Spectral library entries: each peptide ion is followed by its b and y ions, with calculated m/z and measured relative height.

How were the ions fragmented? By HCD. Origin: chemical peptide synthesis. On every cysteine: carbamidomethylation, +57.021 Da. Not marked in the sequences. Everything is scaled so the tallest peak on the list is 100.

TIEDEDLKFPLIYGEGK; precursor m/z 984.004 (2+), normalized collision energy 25
147.113	5	y1
204.134	38	y2
215.139	23	b2
333.177	9	y3
344.182	10	b3
390.198	46	y4
459.209	12	b4
553.262	72	y5
588.251	10	b5
632.869	3	y11^2
666.346	20	y6
690.382	4	y12^2
703.278	46	b6
707.877	2	b12^2
754.903	29	y13^2
779.430	4	y7
812.417	33	y14^2
816.362	24	b7
817.919	2	b14^2
876.483	95	y8
876.938	80	y15^2
882.441	2	b15^2
910.951	1	b16^2
933.480	8	y16^2
944.457	21	b8
1023.551	100	y9
1091.526	55	b9
1151.646	46	y10
1188.578	2	b10
1264.730	31	y11
1301.662	11	b11
1379.757	15	y12
1414.746	26	b12
1508.800	6	y13
1577.810	11	b13
1623.826	5	y14
1634.831	3	b14
1752.869	9	y15
1763.874	12	b15
1820.895	2	b16

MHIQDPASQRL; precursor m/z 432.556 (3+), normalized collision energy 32
132.102	10	y1
252.150	2	y4^2
255.628	2	b4^2
269.107	41	b2
288.203	3	y2
313.142	7	b5^2
336.195	9	y6^2
361.668	3	b6^2
382.191	23	b3
416.262	11	y3
503.294	100	y4
510.249	9	b4
574.331	33	y5
625.276	68	b5
671.383	18	y6
722.329	4	b6
793.366	1	b7

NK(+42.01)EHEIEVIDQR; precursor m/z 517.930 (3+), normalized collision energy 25
175.119	4	y1
209.606	1	y3^2
266.148	23	y4^2
285.156	25	b2
303.178	74	y2
315.682	16	y5^2
340.654	18	b5^2
380.203	1	y6^2
397.196	18	b6^2
414.198	2	b3
418.204	67	y3
436.745	2	y7^2
461.717	72	b7^2
511.251	28	b8^2
531.289	100	y4
551.257	5	b4
567.793	1	b9^2
569.796	6	y9^2
625.307	26	b10^2
630.357	64	y5
634.318	48	y10^2
680.300	26	b5
689.336	2	b11^2
719.370	24	y11^2
759.400	43	y6
793.384	19	b6
872.484	8	y7
922.427	66	b7
1001.526	4	y8
1021.495	35	b8

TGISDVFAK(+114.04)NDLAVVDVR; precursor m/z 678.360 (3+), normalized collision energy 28
159.076	10	b2
175.119	7	y1
272.160	14	b3
274.187	41	y2
294.179	3	y5^2
359.193	7	b4
389.214	21	y3
474.219	11	b5
488.283	44	y4
573.288	13	b6
574.291	6	b10^2
587.351	62	y5
621.844	17	y10^2
631.804	8	b11^2
657.362	16	y11^2
658.388	100	y6
720.356	4	b7
730.896	25	y12^2
771.472	24	y7
773.399	8	b14^2
780.431	8	y13^2
791.393	5	b8
837.944	8	y14^2
881.460	32	y15^2
886.499	20	y8
938.002	4	y16^2
966.513	6	y17^2
1000.542	32	y9
1242.680	7	y10
1262.601	6	b11
1313.717	4	y11

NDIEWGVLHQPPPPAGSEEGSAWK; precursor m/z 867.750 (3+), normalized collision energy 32
147.113	13	y1
230.077	100	b2
333.192	18	y2
343.161	68	b3
404.229	14	y3
472.204	25	b4
491.261	7	y4
532.762	2	b9^2
548.283	17	y5
559.759	13	y11^2
596.791	9	b10^2
608.286	69	y12^2
645.317	6	b11^2
656.812	32	y13^2
658.283	8	b5
677.325	13	y6
693.844	5	b12^2
705.338	34	y14^2
715.305	12	b6
806.368	6	y7
814.373	8	b7
893.400	8	y8
927.457	5	b8
950.421	21	y9
1021.458	15	y10
1064.516	17	b9
1065.524	10	y20^2
1118.511	68	y11
1130.045	6	y21^2
1186.587	4	y22^2
1192.575	28	b10
1215.564	98	y12
1289.627	3	b11
1312.617	35	y13
1409.670	89	y14
1674.787	3	y16